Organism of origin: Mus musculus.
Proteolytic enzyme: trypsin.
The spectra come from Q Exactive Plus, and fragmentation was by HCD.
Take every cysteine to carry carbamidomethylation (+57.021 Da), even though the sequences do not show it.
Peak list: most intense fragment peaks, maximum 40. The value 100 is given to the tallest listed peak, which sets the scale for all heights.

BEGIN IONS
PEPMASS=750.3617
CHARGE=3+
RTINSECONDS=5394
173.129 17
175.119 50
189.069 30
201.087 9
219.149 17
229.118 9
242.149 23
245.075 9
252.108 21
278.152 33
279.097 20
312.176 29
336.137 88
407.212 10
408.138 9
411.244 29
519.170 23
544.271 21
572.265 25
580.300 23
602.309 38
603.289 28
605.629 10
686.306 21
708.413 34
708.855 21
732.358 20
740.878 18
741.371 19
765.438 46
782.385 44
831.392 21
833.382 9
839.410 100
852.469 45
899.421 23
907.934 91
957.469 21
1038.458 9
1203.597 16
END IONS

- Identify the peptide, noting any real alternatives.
  MGFVHNFQESNSLRPVACR
Posterior probability: 99%
Runners-up: none

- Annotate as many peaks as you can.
  y(1) = 175.119, b(2) = 189.069, int(HN) = 252.108, b(3) = 336.137, a(5) = 544.271, b(5) = 572.265, y(10)^2 = 580.300, y(5) = 602.309, b(6) = 686.306, y(12)^2 = 708.855, y(13)^2 = 782.385, b(7) = 833.382, y(14)^2 = 839.410, y(15)-NH3^2 = 899.421, y(15)^2 = 907.934, y(16)^2 = 957.469

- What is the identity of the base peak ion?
  The signal at m/z 839.410 corresponds to y(14)^2, namely the last 14 residues (NFQESNSLRPVACR), charge 2+.

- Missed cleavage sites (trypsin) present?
  None present.

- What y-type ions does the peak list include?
  y1, y5, y10, y12, y13, y14, y15 and y16.

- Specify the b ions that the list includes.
  b2, b3, b5, b6 and b7.